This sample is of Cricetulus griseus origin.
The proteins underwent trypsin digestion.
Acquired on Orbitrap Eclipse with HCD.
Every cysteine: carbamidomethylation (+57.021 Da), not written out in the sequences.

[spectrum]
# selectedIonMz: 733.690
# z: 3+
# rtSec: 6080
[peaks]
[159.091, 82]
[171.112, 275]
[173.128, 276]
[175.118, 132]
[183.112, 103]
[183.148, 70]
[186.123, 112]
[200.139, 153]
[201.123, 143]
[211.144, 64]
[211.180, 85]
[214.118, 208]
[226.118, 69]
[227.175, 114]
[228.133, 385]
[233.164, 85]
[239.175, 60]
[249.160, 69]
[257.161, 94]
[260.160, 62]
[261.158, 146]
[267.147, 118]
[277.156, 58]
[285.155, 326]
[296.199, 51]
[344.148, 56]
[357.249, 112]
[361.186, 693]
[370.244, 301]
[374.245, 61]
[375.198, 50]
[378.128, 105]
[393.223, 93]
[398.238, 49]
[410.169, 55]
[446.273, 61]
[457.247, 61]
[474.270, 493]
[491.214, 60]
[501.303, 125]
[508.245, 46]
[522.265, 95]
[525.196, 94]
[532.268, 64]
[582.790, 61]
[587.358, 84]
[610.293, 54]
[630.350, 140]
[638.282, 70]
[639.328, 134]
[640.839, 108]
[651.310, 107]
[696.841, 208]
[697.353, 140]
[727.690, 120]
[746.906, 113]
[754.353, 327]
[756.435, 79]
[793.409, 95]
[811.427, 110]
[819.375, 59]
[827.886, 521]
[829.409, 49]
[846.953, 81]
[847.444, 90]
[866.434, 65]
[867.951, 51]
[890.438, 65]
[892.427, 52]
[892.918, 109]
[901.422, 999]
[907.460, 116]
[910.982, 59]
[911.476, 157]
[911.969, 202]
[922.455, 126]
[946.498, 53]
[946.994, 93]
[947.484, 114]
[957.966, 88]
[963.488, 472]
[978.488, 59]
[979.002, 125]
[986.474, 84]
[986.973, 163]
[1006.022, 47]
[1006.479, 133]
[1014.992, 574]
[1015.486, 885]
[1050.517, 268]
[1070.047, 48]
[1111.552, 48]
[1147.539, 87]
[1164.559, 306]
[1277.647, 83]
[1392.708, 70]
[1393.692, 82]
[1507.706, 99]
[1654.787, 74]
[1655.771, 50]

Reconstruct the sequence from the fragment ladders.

From precursor m/z 733.690 and charge 3+, the neutral mass comes to 2198.048 Da.

The y series goes from the C-terminus, and its starting value is water plus a proton (19.018):
y1 175.118: +156.100 = R
y3 393.223: +218.105 = a gap (could be A + F, in either order)
y4 522.265: +129.042 = E
y5 651.310: +129.045 = E
y7 866.434: +215.124 = a gap (could be K + S, in either order)
y8 963.488: +97.054 = P
y9 1050.517: +87.029 = S
y10 1164.559: +114.042 = N
y11 1277.647: +113.088 = L/I
y13 1507.706: +230.059 = possibly D + D
y14 1654.787: +147.081 = F
The whole peptide (MH+) lies 544.27 above the last y ion, matching residues left unassigned

b ladder, read from the N-terminal end, beginning with a proton (1.007):
b2 171.112: +170.105 = a gap (could be A + V, or G + L/I, in either order)
b3 228.133: +57.021 = G
b4 285.155: +57.022 = G
b5 398.238: +113.083 = L/I

Given the precursor mass, the b ion at 398.238 and the y ion at 1654.787 break bonds that are 147.04 apart: F

From these steps alone: <170.105>GGLFF<230.059>LNSP<215.124>EE<218.105>R. Read L as L or I.

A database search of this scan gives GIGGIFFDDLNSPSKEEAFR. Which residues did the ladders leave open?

GI weighs 170.106, for the gap of 170.105.
DD weighs 230.054, for the gap of 230.059.
SK weighs 215.127, for the gap of 215.124.
AF weighs 218.106, for the gap of 218.105.
The peptide's calculated mass is 2198.064 Da.

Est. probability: 99%
Peak assignments: 171.112 b2; 175.118 y1; 200.139 a3; 228.133 b3; 233.164 internal IF-CO; 257.161 a4; 261.158 internal IF; 267.147 b4-H2O; 285.155 b4; 344.148 internal DDL; 370.244 a5; 378.128 internal FDD; 393.223 y3; 398.238 b5; 410.169 internal FFD; 491.214 internal FDDL; 522.265 y4; 525.196 internal FFDD; 582.790 y10++; 639.328 y11++; 651.310 y5; 696.841 y12++; 727.690 parent-H2O+++; 754.353 y13++; 819.375 y14-NH3++; 827.886 y14++; 866.434 y7; 892.427 y15-H2O++; 892.918 y15-NH3++; 901.422 y15++; 957.966 y16++; 963.488 y8; 986.474 y17++; 986.973 y17++ 13C; 1006.479 y18-NH3++; 1014.992 y18++; 1015.486 y18++ 13C; 1050.517 y9; 1147.539 y10-NH3; 1164.559 y10; 1277.647 y11; 1507.706 y13; 1654.787 y14